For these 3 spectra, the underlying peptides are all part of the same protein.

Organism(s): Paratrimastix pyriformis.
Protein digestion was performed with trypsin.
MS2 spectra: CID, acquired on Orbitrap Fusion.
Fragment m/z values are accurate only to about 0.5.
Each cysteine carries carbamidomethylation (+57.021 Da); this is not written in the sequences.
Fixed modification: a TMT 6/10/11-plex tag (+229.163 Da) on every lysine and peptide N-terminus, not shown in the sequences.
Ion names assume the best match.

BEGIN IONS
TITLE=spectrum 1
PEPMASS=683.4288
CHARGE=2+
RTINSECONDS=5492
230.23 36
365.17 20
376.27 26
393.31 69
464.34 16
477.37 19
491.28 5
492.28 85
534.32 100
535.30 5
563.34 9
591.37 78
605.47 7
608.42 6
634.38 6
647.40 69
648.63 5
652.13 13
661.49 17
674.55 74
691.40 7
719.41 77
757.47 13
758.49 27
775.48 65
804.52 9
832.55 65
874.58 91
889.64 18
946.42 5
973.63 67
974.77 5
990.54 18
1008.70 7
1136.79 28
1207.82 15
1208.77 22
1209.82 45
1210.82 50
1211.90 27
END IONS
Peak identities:
m/z 365.17: a1
m/z 376.27: y1
m/z 393.31: b1
m/z 464.34: a2
m/z 477.37: y2
m/z 492.28: b2
m/z 534.32: y3
m/z 535.30: y3 iso1
m/z 563.34: a3
m/z 591.37: b3
m/z 647.40: y4
m/z 674.55: precursor-H2O^2+
m/z 691.40: a4
m/z 719.41: b4
m/z 757.47: y5-H2O
m/z 758.49: y5-NH3
m/z 775.48: y5
m/z 804.52: a5
m/z 832.55: b5
m/z 874.58: y6
m/z 889.64: b6
m/z 973.63: y7
m/z 974.77: y7 iso1
m/z 990.54: b7
Best match: YVVQLGTK (secure, 99%)

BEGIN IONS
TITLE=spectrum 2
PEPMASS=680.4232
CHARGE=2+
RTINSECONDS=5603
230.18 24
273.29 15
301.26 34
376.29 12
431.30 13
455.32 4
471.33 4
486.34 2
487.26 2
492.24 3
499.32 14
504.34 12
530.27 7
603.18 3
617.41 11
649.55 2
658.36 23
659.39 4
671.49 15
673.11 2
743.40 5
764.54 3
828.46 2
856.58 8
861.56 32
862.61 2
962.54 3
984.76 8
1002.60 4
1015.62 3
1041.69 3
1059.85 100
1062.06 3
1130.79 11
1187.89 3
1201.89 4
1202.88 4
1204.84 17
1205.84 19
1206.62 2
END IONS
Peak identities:
m/z 273.29: a1
m/z 301.26: b1
m/z 376.29: y1
m/z 431.30: y5^2+
m/z 471.33: a3
m/z 486.34: y2-H2O
m/z 499.32: b3
m/z 504.34: y2
m/z 530.27: y7^2+
m/z 617.41: y3
m/z 671.49: precursor-H2O^2+
m/z 743.40: b5
m/z 764.54: y4
m/z 828.46: a6
m/z 856.58: b6
m/z 861.56: y5
m/z 862.61: y5 iso1
m/z 962.54: y6
m/z 984.76: b7
m/z 1041.69: y7-H2O
m/z 1059.85: y7
Best match: APTPFLQK (secure, 99%)

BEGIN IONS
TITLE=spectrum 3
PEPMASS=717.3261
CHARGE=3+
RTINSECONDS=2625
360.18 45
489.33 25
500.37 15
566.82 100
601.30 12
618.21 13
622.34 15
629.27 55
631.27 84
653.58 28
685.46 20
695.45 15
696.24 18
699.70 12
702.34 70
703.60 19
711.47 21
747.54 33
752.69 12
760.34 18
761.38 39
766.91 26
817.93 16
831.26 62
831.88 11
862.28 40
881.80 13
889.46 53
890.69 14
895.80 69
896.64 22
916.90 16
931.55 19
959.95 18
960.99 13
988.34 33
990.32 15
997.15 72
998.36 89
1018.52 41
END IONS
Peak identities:
m/z 360.18: y4
m/z 489.33: y5
m/z 500.37: b3
m/z 566.82: y11^2+ or b9^2+
m/z 601.30: y6-NH3 or a4
m/z 618.21: y6
m/z 622.34: y12-H2O^2+
m/z 629.27: b4
m/z 631.27: y12^2+
m/z 696.24: y13^2+
m/z 702.34: b11^2+
m/z 711.47: precursor-H2O^3+
m/z 747.54: y7
m/z 760.34: b5
m/z 761.38: y14^2+
m/z 766.91: b12^2+
m/z 831.26: b13^2+
m/z 862.28: y8
m/z 889.46: b6
m/z 895.80: b14^2+
m/z 931.55: b15^2+
m/z 959.95: b16^2+
m/z 988.34: b17^2+
m/z 1018.52: y9 or b7
Best match: AQAEMEEGGRDEEEAGGR (secure, 99%)

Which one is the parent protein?
Nucleolar protein 10 (PAPYR_9278, A0ABQ8UDI8).

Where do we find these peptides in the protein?
APTPFLQK (260-267), AQAEMEEGGRDEEEAGGR (892-909), YVVQLGTK (1079-1086).

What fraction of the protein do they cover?
Together they cover 34 out of 1216 residues (3%).